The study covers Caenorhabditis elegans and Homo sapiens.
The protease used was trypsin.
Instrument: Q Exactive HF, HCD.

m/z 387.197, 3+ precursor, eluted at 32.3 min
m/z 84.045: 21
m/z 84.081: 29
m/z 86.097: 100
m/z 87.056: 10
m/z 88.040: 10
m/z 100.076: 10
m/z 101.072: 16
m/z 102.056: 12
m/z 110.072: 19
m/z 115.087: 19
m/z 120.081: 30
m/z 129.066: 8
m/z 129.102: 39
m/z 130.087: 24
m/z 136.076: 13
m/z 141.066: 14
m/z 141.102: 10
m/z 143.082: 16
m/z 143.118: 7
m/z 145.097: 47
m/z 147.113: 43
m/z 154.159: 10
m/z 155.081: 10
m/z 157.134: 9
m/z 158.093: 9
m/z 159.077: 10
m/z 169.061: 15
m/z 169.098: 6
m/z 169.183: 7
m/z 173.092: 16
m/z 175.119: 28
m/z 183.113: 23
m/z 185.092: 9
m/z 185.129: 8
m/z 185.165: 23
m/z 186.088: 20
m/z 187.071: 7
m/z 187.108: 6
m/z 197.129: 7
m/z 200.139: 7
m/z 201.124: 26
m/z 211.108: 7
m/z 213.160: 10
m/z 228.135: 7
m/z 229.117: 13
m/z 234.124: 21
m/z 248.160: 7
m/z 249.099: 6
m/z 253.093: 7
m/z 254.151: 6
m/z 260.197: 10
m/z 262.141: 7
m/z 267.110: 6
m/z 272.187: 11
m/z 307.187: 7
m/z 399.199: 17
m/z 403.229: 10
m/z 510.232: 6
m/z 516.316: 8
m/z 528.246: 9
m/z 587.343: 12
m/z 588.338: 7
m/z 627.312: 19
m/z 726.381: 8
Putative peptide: TANFVVEHDK (firm, 99%)
Elemental formula: C51H78N14O17
Theoretical neutral mass: 1158.5669 Da
Share of listed intensity explained: 38%
Backbone bonds with an ion: 7 of 9
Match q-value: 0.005
Protein: C-type lectin domain-containing protein (clec-79, Q20528)
Position in protein: 345-354
Species: Caenorhabditis elegans
Observed mass: 1158.569 Da
Order not shown by the fragments: T1-A2, N3-F4
Ions assigned:
147.113 y1+ +K
262.141 y2+ +D
399.199 y3+ +H
528.246 y4+ +E
627.312 y5+ +V
726.381 y6+ +V
173.092 b2+ +TA
129.102 y1-H2O+
130.087 y1-NH3+
510.232 y4-H2O+
155.081 b2-H2O+
145.097 a2+
84.045 immonium E-H2O
84.081 immonium K-NH3
87.056 immonium N
88.040 immonium D
102.056 immonium E
110.072 immonium H
120.081 immonium F